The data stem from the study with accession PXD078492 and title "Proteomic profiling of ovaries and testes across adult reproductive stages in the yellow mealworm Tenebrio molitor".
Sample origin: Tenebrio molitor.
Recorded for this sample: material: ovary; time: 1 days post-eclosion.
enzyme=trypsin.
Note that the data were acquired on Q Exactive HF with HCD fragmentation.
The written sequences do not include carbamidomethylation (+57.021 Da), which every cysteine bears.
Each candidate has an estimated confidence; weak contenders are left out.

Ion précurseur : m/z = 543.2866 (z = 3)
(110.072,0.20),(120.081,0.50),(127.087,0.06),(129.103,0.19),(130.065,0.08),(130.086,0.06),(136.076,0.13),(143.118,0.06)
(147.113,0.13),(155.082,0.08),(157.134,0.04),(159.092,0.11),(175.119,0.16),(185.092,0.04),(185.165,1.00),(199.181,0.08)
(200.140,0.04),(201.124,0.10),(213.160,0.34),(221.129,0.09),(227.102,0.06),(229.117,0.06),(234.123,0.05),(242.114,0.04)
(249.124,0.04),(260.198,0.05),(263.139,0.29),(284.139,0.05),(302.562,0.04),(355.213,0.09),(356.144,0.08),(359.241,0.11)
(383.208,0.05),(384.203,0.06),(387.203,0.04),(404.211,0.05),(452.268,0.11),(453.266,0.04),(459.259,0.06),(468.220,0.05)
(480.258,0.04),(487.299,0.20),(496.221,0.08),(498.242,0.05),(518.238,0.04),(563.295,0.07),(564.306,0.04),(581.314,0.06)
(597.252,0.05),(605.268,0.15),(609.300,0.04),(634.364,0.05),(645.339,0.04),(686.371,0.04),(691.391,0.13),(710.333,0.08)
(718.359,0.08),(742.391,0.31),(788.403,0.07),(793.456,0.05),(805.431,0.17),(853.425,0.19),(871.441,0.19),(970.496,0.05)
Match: GPSPEEILNGFQALR - confident, 99%
Modifications: none
Theoretical neutral mass: 1626.8366 Da
Share of listed intensity explained: 25%
Explained peaks: imm. F 120.08, a2 127.09, b2 155.08, y1 175.12, b3 242.11, internal PEE 356.14, y3 359.24, y4 487.30, b6 597.25, y5 634.36, y11^2 645.34, y6 691.39, b7 710.33, y7-17 788.40, y7 805.43